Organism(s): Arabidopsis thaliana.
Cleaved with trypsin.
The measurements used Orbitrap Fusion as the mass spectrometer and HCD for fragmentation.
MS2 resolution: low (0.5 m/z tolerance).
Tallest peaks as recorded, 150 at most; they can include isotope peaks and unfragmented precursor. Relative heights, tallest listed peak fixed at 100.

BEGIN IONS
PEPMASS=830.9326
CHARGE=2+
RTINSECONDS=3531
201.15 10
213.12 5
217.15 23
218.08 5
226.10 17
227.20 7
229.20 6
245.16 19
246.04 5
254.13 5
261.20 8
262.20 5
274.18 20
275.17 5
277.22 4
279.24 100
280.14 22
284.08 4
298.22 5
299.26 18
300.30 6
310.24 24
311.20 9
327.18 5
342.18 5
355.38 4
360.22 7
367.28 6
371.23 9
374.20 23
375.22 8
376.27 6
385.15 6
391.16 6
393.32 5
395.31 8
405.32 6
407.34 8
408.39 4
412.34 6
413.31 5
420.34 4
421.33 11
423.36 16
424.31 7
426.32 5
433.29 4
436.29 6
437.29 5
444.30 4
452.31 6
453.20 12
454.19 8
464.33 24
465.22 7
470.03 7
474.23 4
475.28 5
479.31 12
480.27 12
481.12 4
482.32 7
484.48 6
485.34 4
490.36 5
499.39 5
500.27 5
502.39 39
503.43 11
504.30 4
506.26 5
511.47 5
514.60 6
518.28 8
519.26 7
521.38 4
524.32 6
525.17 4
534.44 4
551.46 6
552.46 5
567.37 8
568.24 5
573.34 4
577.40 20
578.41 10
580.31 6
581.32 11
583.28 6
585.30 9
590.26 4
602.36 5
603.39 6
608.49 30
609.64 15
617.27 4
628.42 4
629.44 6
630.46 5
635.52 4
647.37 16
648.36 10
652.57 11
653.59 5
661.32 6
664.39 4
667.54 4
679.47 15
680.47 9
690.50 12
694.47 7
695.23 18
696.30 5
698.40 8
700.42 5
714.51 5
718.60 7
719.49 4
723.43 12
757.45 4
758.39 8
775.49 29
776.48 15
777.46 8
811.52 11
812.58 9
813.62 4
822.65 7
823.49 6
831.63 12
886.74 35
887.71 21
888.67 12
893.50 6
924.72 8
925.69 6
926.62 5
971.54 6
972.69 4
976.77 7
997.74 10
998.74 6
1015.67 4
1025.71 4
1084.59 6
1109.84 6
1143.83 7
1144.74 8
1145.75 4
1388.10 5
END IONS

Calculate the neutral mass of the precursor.
1659.851 Da, obtained as 2 × (m/z − 1.00728).

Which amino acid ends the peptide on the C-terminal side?
That is tyrosine (Y).

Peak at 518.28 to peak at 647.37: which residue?
A gap of 129.09 fits glutamate (E), residue mass 129.04.

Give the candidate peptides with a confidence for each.
TGDPFEQPVIIGKPY
Estimated confidence: 99%
Runners-up: none

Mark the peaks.
y2 at 279.24; y3 at 407.34; y4 at 464.33; y5 at 577.40; y6 at 690.50; y7^2 at 395.31; y8 at 886.74; y10 at 1143.83; b3 at 274.18; b4 at 371.23; b5 at 518.28; b6 at 647.37; b7 at 775.49; b9 at 971.54; b10 at 1084.59; y2-H2O at 261.20; b5-H2O at 500.27; b6-H2O at 629.44; b7-H2O at 757.45; b7-NH3 at 758.39; a5 at 490.36; y4 isotope at 465.22; y5 isotope at 578.41; b7 isotope at 776.48; y8 isotope at 887.71; b9 isotope at 972.69

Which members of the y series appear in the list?
y2, y3, y4, y5, y6, y7, y8 and y10.

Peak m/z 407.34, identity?
m/z 407.34 is identified as y3, representing the last 3 residues (KPY), charge 1+.

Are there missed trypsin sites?
Missed sites: 0.

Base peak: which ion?
m/z 279.24 is assigned as y2, that is, the last 2 residues (PY), charge 1+.